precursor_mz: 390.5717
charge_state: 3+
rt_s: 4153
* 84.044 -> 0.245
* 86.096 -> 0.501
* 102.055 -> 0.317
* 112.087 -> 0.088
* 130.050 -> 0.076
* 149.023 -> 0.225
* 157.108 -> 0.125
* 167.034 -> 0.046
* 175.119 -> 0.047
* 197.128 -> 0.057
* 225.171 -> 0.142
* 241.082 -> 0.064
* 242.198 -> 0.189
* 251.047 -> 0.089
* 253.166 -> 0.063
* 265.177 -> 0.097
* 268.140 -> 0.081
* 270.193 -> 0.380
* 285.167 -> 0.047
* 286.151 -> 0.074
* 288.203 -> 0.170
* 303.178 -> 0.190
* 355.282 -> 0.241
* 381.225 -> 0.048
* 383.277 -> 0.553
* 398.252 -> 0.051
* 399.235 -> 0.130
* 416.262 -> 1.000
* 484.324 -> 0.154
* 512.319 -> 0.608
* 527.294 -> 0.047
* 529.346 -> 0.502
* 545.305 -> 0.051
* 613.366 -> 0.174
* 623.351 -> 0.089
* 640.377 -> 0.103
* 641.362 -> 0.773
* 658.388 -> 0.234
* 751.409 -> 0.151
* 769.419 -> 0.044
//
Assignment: RLLEELQRL [more likely than not, 65%]; RLELELLRQ [less likely, 30%]
Different peptides fit this precursor.
Neutral mass: 1168.693 Da
Ions assigned for the leading candidate: 84.04 = imm(E-H2O); 86.10 = imm(L/I); 102.06 = imm(E); 112.09 = imm(R-NH3); 242.20 = a2; 253.17 = b2-NH3; 265.18 = y4^2; 270.19 = b2; 285.17 = QR internal; 288.20 = y2; 355.28 = a3; 383.28 = b3; 398.25 = y3-H2O; 399.24 = y3-NH3; 416.26 = y3; 484.32 = a4; 512.32 = b4; 527.29 = ELQR internal; 529.35 = y4; 613.37 = a5; 623.35 = b5-H2O; 640.38 = y5-H2O; 641.36 = b5; 658.39 = y5; 769.42 = y6-H2O

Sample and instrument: organism=Homo sapiens. The sample: run type: fraction series; strain: SK-N-MC expressing HLA-A*02:01; material: cells; health: Ewing sarcoma; treatment: interferon gamma; dose: 100 IU/mL; time: 24 h; extract: HLA class I peptides (bb7.2 immunoprecipitation); fraction: 6. The peptides were measured without protease digestion. Recorded with HCD fragmentation (instrument: Orbitrap Fusion).